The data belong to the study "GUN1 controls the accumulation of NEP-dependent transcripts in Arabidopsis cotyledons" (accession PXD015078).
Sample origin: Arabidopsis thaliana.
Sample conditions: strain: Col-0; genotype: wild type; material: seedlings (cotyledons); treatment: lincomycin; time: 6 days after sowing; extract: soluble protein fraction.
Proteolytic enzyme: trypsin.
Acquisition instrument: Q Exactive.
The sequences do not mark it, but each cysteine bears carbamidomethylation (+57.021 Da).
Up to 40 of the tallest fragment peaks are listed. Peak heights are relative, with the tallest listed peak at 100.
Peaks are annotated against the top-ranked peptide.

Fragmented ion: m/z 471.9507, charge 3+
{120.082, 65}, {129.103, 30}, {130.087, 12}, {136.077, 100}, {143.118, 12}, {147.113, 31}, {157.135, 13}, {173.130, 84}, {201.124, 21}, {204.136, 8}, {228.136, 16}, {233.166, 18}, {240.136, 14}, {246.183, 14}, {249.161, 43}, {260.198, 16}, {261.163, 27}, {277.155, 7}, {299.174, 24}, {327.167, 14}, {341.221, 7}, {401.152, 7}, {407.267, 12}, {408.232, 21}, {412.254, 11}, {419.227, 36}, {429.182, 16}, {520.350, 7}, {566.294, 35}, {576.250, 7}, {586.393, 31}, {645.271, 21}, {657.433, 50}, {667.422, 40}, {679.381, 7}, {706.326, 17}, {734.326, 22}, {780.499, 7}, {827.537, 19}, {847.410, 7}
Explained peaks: 173.13 (a(2)); 657.43 (y(6)); 147.11 (y(1)); 586.39 (y(5)); 129.10 (y(1)-H2O); 299.17 (int(ALN)); 201.12 (b(2)); 827.54 (y(8)); 246.18 (y(2)); 240.14 (b(3)-H2O); 327.17 (b(4)-H2O); 130.09 (y(1)-NH3); 412.25 (int(LALN)); 341.22 (int(LNL))
Putative IDs:
#1 SIGSIEGLALNLVK (90%)
Monoisotopic mass: 1412.8239 Da; Bonds covered: 6 of 13; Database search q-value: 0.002; Protein: OVARIAN TUMOR DOMAIN-containing deubiquitinating enzyme 2 (OTU2, Q9LPT6); Location: 148-161; Neutral mass: 1412.830 Da; Order not shown by the fragments: S1-I2, G3-E6, G7-L8, L10-L12